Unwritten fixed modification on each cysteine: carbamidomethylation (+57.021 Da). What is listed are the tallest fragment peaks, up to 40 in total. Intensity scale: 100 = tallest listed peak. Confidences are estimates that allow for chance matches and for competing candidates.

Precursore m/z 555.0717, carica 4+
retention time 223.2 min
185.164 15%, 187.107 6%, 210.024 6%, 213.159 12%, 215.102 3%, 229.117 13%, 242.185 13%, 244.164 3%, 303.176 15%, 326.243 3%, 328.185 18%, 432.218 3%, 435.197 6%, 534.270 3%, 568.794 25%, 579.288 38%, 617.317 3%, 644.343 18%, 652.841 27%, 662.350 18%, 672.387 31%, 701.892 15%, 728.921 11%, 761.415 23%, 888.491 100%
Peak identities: 185.164 = internal-VL-CO; 187.107 = internal-DV-CO; 213.159 = internal-VL; 215.102 = internal-DV; 229.117 = internal-LD; 242.185 = internal-LK; 303.176 = y2; 328.185 = internal-VLD; 432.218 = y3; 579.288 = y4; 644.343 = b6-H2O; 662.350 = b6; 672.387 = y11++; 728.921 = y12++; 761.415 = b7; 888.491 = y7
Candidate: KVFDATVLDVLKPIVFEQR
Posterior probability: 0.90
Alternative assignments: n/a
Molecular formula: C104H169N25O28 | Calculated monoisotopic mass: 2216.2569 Da | Precursor mass error: +0.4 ppm | Backbone bonds with an ion: 7 of 18 | From protein: Fatty acid oxidation complex subunit alpha (fadB, Q88L02) | Location: 602-620 | Protein's organism: Pseudomonas putida | Observed mass: 2216.258 Da

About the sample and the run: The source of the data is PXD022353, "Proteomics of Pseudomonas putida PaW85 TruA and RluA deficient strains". The sample was taken from Pseudomonas putida KT2440. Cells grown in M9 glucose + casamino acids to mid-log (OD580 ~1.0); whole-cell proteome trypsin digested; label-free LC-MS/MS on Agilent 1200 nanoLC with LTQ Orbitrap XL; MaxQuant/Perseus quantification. Experimental condition: strain: PaW85 (KT2440 isogenic); material: whole cells; genotype: wild type; medium: M9 glucose + casamino acids; time: mid-log phase. Proteins were subjected to digestion with trypsin. Instrument | LTQ Orbitrap XL.